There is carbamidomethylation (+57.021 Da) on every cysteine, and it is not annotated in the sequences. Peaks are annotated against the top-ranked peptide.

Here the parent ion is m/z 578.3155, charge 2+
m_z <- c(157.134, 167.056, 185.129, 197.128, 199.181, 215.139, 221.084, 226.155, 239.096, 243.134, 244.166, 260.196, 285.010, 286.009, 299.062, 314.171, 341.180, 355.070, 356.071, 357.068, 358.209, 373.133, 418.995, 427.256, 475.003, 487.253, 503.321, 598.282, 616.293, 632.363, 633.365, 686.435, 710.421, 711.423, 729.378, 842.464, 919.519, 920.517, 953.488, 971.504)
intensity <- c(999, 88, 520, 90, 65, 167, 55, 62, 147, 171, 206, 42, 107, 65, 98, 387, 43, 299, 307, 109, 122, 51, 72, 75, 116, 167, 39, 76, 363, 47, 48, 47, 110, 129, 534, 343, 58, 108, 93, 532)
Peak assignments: 244.166 -> y2 +PK; 358.209 -> y3 +N; 487.253 -> y4 +E; 616.293 -> y5 +E; 729.378 -> y6 +I; 842.464 -> y7 +I; 971.504 -> y8 +E; 185.129 -> b2 +AI; 314.171 -> b3 +E; 427.256 -> b4 +I; 226.155 -> y2-H2O; 341.180 -> y3-NH3; 598.282 -> y5-H2O; 953.488 -> y8-H2O; 157.134 -> a2; 215.139 -> int IE-CO; 243.134 -> int IE; 373.133 -> int EEN
Putative peptide: AIEIIEENPK
Match confidence: very strong, 99%
Competing matches: none in contention
Mods: none
Molecular formula: C51H86N12O18
Error: -1.6 ppm
Bond coverage: 7 of 9
Stretches of unproven order: A1-I2, P9-K10

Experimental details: Species sampled: Aquifex aeolicus. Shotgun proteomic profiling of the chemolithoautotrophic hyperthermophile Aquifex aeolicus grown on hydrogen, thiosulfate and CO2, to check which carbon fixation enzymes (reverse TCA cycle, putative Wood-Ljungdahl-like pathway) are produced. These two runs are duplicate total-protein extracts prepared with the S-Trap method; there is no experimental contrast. Conditions of this sample: strain: VF5; material: cells; medium: SME mineral medium with H2/CO2 and thiosulfate; time: late exponential phase; extract: soluble fraction. The peptides result from digestion with trypsin. Instrument used: Q Exactive. Fragmentation used: HCD.